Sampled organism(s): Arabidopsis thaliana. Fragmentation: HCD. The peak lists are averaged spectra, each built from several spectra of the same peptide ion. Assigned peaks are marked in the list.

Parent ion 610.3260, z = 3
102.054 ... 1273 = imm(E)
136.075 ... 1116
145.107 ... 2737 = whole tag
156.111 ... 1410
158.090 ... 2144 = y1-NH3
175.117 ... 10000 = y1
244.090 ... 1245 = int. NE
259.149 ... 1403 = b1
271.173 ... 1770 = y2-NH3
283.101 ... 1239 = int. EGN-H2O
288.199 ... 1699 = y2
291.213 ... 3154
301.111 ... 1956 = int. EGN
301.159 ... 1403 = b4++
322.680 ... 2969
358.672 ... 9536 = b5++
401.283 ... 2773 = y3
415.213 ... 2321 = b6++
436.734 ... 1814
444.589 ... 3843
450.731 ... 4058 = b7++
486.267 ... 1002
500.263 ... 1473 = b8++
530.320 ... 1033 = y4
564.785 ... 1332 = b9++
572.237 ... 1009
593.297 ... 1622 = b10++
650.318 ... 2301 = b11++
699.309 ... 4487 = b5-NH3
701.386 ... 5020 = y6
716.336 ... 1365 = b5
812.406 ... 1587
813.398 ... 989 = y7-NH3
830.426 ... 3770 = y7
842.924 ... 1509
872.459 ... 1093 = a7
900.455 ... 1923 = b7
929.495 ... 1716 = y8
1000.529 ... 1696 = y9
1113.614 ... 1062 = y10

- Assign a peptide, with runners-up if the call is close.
  (itraq4)-NEGRDLAVEGNEIIR (prob. 99%)

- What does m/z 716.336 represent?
  The peak at m/z 716.336 belongs to b5, i.e. the first 5 residues (NEGRD), charge 1+.

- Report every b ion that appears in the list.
  b1, b4, b5, b6, b7, b8, b9, b10 and b11.